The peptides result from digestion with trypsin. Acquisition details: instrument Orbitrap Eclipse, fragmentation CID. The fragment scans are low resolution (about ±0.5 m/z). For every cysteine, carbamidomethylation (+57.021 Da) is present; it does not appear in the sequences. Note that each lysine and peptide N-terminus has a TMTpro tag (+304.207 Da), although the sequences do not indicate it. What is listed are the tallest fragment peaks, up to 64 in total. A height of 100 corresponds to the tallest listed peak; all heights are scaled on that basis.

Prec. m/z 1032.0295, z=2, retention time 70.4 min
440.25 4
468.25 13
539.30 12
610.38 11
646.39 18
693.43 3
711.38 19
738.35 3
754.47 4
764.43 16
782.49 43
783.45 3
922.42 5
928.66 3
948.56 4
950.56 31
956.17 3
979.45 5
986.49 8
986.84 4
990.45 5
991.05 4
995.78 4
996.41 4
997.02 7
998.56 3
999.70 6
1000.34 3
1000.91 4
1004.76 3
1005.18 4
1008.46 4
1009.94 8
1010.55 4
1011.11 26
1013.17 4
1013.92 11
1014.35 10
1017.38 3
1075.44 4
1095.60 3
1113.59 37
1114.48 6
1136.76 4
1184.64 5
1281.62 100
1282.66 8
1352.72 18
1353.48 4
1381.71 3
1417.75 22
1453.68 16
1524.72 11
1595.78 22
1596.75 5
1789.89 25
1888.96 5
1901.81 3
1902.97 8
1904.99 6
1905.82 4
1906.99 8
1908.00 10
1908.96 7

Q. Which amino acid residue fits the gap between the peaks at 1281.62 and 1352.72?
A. The distance between the peaks is 71.10, which fits the residue mass of alanine (A), 71.04.

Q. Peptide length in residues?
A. Length: 17 residues.

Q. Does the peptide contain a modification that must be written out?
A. No modifications to list.

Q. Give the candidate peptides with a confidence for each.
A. YAATAPAPPSADWADVR
Match probability: 0.99

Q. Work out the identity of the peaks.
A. 440.25 is a1 | 468.25 is b1 | 539.30 is b2 | 610.38 is b3 | 646.39 is y5 | 693.43 is b4-H2O | 711.38 is b4 | 754.47 is a5 | 764.43 is b5-H2O | 782.49 is b5 | 783.45 is b5 13C | 950.56 is b7 | 998.56 is y9-H2O | 1095.60 is y10-H2O | 1113.59 is y10 | 1114.48 is y10 13C | 1184.64 is y11 | 1281.62 is y12 | 1282.66 is y12 13C | 1352.72 is y13 | 1417.75 is b12 | 1453.68 is y14 | 1524.72 is y15 | 1595.78 is y16 | 1596.75 is y16 13C | 1789.89 is b15 | 1888.96 is b16

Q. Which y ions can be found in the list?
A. y5, y10, y11, y12, y13, y14, y15 and y16.

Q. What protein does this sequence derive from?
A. Uncharacterized protein (KY5_6372, A0A291QHV7), residues 590 to 606.

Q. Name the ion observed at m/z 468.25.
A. m/z 468.25 corresponds to b1, i.e. the first residue (Y), charge 1+.